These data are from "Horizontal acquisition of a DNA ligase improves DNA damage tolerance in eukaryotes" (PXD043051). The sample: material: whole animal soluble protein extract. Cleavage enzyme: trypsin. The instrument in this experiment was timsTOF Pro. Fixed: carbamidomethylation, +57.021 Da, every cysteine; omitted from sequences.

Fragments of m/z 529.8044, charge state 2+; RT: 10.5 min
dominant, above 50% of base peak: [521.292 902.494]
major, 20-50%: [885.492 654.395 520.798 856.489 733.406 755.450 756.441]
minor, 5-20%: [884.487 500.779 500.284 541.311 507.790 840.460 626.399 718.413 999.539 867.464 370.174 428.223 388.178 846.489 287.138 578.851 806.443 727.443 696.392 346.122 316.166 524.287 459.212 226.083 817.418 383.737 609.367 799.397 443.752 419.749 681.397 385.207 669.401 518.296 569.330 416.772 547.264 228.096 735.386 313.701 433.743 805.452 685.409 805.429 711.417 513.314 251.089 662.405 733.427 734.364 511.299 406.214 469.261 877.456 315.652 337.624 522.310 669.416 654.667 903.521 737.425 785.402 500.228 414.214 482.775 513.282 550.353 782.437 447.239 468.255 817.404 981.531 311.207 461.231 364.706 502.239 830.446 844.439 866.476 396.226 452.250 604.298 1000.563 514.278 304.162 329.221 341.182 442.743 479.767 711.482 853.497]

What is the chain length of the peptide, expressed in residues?
It contains 9 residues.

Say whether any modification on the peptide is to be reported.
The answer is no.

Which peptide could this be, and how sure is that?
RPSSLITER (secure, 99%)

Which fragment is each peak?
y(2)-17 (287.14), y(2) (304.16), internal-PSSL (385.21), y(3)-17 (388.18), b(4) (428.22), b(8)-18^2+ (433.74), b(8)^2+ (442.74), y(4)-18 (500.28), a(5) (513.31), y(4) (518.30), parent-18^2+ (520.80), parent-17^2+ (521.29), b(5)-17 (524.29), b(5) (541.31), a(6) (626.40), b(6) (654.40), y(6) (718.41), a(7) (727.44), b(7)-18 (737.43), b(7) (755.45), y(7) (805.45), a(8) (856.49), b(8)-18 (866.48), b(8)-17 (867.46), b(8) (884.49), y(8) (902.49)

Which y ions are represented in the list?
y2, y4, y6, y7 and y8.

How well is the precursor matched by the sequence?
By calculation the m/z is 529.8013, which means an error of +5.9 ppm.